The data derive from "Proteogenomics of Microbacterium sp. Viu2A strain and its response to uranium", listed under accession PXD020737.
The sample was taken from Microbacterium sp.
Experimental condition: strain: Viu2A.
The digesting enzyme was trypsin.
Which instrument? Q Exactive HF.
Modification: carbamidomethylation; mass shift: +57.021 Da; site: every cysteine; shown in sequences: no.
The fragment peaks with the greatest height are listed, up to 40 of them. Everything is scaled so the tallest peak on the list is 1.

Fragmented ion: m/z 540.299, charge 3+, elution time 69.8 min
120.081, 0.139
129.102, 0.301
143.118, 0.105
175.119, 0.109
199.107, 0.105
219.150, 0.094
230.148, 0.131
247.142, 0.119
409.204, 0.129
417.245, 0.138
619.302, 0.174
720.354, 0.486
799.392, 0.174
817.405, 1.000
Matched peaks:
F immonium 120.081
y1 175.119
int. PT 199.107
int. VF-CO 219.150
b2 230.148
int. VF 247.142
y7^2+ 409.204
y3 417.245
y5 619.302
y6 720.354
y7-H2O 799.392
y7 817.405
Best match: TKVFVNLPTSDLER
Confidence in the match: good
Modifications: none; Elemental formula: C72H119N19O23; Cleavages seen: 6 of 13